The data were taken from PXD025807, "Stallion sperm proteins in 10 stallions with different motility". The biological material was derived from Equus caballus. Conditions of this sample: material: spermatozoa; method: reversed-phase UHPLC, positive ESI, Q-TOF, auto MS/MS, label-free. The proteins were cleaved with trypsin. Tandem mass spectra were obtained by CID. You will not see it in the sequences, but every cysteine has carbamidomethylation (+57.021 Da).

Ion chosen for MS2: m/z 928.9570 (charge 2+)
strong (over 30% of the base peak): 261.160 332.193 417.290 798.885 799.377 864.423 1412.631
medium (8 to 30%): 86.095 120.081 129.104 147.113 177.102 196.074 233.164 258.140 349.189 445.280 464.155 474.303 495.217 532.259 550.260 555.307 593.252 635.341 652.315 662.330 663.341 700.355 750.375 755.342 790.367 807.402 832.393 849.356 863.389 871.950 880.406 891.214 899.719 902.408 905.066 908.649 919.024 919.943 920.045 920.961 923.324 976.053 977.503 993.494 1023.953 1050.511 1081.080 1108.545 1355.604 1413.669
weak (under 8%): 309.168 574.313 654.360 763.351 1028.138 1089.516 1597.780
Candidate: FLALGCSMLGGSLNSAMK
ID confidence: 0.99
Chemical formula: C79H133N21O24S3 | Calculated mass: 1855.8994 Da | Precursor error: -0.0 ppm | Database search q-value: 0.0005 | Protein match: Ropporin-1-like protein (ROPN1L, F6ZXW0) | Protein positions: 156-173 | Taxon: Equus caballus | Precursor neutral mass: 1855.899 Da
Matched peaks: imm(L/I) (86.10) | imm(F) (120.08) | y1-H2O (129.10) | y1 (147.11) | a2 (233.16) | b2 (261.16) | b3 (332.19) | y3 (349.19) | b4 (445.28) | y5-H2O (532.26) | y5 (550.26) | b6 (662.33) | y6 (663.34) | y7 (750.38) | y15++ (763.35) | y8-NH3 (790.37) | y16++ (798.89) | y8 (807.40) | y9 (864.42) | b8 (880.41) | parent-H2O++ (919.94) | y10 (977.50) | b9 (993.49) | b10 (1050.51) | b11-H2O (1089.52) | y11 (1108.55) | y13 (1355.60) | y14 (1412.63)